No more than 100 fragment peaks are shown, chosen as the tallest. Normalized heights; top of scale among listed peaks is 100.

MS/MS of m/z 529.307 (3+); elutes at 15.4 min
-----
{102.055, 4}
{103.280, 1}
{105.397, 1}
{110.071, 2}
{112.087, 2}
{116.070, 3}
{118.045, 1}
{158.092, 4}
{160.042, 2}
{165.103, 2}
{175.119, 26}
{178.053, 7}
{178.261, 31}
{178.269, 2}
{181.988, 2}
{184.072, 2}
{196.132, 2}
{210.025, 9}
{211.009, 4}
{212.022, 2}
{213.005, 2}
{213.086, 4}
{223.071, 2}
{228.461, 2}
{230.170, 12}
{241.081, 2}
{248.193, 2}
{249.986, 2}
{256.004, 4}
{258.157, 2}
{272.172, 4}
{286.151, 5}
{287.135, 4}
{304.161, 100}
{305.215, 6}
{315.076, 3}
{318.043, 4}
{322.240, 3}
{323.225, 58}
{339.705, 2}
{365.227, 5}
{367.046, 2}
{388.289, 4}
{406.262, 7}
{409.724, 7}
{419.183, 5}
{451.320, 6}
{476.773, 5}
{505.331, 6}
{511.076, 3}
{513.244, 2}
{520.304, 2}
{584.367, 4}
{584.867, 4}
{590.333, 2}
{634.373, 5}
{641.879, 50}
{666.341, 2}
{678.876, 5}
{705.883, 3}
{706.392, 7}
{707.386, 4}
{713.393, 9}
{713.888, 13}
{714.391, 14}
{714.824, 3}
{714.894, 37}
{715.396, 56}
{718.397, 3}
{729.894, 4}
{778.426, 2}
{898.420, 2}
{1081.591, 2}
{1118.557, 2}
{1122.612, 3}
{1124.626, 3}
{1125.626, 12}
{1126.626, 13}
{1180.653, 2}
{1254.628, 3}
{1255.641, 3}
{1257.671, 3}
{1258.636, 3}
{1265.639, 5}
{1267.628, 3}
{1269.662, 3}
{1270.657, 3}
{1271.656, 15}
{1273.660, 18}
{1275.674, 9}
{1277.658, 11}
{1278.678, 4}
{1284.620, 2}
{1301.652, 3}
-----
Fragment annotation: 102.055 imm(E); 112.087 imm(R-NH3); 158.092 y1-NH3; 175.119 y1; 286.151 y2-H2O; 287.135 y2-NH3; 304.161 y2; 305.215 cleaved tag; 406.262 b1; 476.773 y5++; 505.331 b2; 584.367 b5++; 584.867 b5++ isotope; 634.373 b3; 641.879 b6++; 778.426 int. ETK(+304.21)D; 1081.591 y6; 1180.653 y7
Call: (+304.21)-TVETK(+304.21)DER
ID confidence: firm
Not ruled out: none found
Modified residues: a TMTpro tag on the N-terminus and a TMTpro tag on K5
Molecular formula: C55[13C]14H118N14[15N]4O23
Monoisotopic mass: 1584.8968 Da
Intensity explained: 32%
Bonds covered: 6 of 7
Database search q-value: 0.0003
Protein: Bridging integrator 2 (Bin2, D3Z6Q9)
Taxon: Mus musculus
Residues the ladder does not order: T4-K5

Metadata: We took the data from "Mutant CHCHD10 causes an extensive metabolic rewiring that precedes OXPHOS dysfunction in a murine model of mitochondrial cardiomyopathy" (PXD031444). Sample from Mus musculus. Recorded for this sample: material: heart. The protease used was trypsin. Precursors were fragmented using HCD; instrument: Orbitrap Fusion Lumos.